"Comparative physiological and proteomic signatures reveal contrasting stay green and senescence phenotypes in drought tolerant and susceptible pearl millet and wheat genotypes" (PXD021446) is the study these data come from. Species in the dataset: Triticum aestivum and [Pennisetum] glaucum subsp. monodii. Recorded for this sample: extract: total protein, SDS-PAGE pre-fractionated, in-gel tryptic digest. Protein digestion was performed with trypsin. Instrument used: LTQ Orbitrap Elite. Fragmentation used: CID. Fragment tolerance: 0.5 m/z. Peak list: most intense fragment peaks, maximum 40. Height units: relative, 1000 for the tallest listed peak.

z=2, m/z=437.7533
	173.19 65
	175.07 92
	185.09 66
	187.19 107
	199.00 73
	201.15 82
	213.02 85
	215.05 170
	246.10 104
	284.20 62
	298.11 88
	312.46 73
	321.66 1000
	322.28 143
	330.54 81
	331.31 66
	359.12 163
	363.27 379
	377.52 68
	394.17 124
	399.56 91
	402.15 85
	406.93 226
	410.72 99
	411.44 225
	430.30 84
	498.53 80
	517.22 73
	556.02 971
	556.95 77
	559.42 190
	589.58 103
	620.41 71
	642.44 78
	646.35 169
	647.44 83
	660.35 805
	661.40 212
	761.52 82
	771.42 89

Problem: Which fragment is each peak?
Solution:
mz,ion
175.07,y(1)
187.19,a(2)
215.05,b(2)
246.10,y(2)
298.11,b(3)-H2O
321.66,y(6)-H2O 2+
359.12,y(3)
430.30,y(4)
559.42,y(5)
642.44,y(6)-H2O
660.35,y(6)
661.40,y(6) M+1
761.52,y(7)

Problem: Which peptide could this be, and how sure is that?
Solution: LTTEALAR
Estimated confidence: 0.99

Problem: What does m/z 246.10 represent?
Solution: The ion at m/z 246.10 is y(2), corresponding to the last 2 residues (AR), charge 1+.

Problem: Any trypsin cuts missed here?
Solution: Zero missed sites.

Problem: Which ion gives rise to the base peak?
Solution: The peak at m/z 321.66 belongs to y(6)-H2O 2+, i.e. the last 6 residues (TEALAR), charge 2+ after loss of water.